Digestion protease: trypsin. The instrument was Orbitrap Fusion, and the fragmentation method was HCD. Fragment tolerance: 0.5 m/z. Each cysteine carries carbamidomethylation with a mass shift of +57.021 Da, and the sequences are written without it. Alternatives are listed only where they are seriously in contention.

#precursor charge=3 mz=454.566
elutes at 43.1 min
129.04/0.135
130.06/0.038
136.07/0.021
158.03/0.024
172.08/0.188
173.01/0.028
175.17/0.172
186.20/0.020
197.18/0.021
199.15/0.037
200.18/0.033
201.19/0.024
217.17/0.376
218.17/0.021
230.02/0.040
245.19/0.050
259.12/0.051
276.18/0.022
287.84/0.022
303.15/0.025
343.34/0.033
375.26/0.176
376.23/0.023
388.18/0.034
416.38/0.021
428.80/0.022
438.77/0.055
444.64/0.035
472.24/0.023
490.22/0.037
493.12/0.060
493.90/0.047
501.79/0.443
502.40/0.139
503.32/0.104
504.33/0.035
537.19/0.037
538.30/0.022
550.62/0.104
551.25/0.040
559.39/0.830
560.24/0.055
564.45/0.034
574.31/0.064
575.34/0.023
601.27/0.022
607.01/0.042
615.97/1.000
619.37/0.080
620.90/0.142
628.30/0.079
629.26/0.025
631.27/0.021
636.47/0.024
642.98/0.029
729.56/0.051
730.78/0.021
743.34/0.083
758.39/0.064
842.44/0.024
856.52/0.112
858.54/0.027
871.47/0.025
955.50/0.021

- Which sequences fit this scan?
  MLDNIREDVTR
Certainty: 0.99
Next best: none in contention

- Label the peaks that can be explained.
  [(175.17, "y1"), (217.17, "a2"), (245.19, "b2"), (276.18, "y2"), (375.26, "y3"), (376.23, "y3 M+1"), (490.22, "y4"), (501.79, "y8++"), (559.39, "y9++"), (615.97, "y10++"), (619.37, "y5"), (743.34, "b6")]

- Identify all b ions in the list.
  b2 and b6.

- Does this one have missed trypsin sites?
  Missed cleavages: 1; C-terminal to R6.

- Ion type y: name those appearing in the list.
  y1, y2, y3, y4, y5, y8, y9 and y10.